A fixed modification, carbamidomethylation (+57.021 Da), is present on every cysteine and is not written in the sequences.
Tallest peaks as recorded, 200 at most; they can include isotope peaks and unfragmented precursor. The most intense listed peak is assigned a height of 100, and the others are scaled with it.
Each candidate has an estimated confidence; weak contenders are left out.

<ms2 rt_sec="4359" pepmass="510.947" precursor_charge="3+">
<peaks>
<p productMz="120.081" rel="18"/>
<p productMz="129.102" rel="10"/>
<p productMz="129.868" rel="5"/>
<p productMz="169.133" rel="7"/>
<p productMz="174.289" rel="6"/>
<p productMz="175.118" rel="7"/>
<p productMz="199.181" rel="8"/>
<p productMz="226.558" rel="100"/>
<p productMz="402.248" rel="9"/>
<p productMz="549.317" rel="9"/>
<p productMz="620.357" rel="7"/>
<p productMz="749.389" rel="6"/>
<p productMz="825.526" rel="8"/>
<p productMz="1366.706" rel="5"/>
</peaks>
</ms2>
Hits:
  LIELQGGAEAFINR (high, 90%)
Modified residues: none; Formula: C68H111N19O21; Matched intensity: 31%; Order not shown by the fragments: L1-A8, I12-N13
Marked peaks: 120.081 Imm-F | 402.248 y3 | 549.317 y4 | 199.181 a2 | 175.118 y1 | 620.357 y5 | 749.389 y6

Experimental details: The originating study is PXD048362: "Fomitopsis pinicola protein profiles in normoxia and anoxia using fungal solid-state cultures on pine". Origin (species): Fomitopsis pinicola. Proteolytic enzyme: trypsin. The mass spectrometer was Orbitrap Exploris 480.